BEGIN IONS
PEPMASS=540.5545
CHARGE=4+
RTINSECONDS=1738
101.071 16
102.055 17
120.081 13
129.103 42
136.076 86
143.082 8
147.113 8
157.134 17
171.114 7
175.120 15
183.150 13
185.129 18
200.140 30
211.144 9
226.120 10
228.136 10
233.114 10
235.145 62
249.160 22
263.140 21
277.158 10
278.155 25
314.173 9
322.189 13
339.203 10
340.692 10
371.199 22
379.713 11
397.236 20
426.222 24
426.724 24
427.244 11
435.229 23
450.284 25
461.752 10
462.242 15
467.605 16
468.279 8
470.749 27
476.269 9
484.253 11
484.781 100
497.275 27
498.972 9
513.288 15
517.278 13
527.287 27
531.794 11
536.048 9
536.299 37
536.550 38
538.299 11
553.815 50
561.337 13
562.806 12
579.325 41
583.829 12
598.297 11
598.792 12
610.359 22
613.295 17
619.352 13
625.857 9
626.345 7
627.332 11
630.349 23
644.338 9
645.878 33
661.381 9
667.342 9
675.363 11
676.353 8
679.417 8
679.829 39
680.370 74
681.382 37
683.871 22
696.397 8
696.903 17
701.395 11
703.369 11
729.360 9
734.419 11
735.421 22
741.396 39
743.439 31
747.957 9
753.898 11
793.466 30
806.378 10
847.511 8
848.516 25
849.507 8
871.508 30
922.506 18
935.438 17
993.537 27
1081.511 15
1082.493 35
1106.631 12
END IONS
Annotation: 101.071 is imm(Q), 102.055 is imm(E), 120.081 is imm(F), 171.114 is a2, 175.120 is y1, 314.173 is int(LAE), 322.189 is y2, 340.692 is y5^2+, 371.199 is b6^2+, 397.236 is y6^2+, 426.222 is b7-H2O^2+, 426.724 is b7-H2O^2+ isotope, 435.229 is b7^2+, 450.284 is y3, 461.752 is y7^2+, 470.749 is b8^2+, 484.253 is b4, 497.275 is y8^2+, 527.287 is b9^2+, 536.048 is precursor-H2O^4+, 536.299 is precursor-NH3^4+, 536.550 is precursor-NH3^4+ isotope, 553.815 is y9^2+, 579.325 is y4, 583.829 is b10^2+, 610.359 is y10^2+, 613.295 is b5, 619.352 is b11^2+, 645.878 is y11^2+, 675.363 is b12-NH3^2+, 680.370 is y5, 683.871 is b12^2+, 701.395 is y12-NH3^2+, 741.396 is b6, 793.466 is y6, 922.506 is y7, 993.537 is y8, 1106.631 is y9
Sequence: PTREEKQAILAELTEKFR - 99%
Chemical formula: C95H159N27O30 | Calculated mass: 2158.1746 Da | Intensity explained: 43% | Bonds covered: 14 of 17 | Protein: Large ribosomal subunit protein uL10 (rplJ, A0A1M6LZF4) | Location: 2-19

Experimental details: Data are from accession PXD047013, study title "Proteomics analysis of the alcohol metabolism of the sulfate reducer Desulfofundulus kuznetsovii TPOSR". The sample was prepared from Desulfofundulus sp. TPOSR. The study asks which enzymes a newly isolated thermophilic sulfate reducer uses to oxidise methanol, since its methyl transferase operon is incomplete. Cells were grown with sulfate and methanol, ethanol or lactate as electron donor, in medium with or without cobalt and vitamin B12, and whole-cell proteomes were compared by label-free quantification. Sample conditions: strain: TPOSR (DSM 110707); genome: GCF_011393055.1; material: cells; treatment: lactate (20 mM) as electron donor; time: mid-exponential phase. Enzymatic digestion was performed using trypsin. MS/MS on Orbitrap Exploris 480, fragmentation by HCD.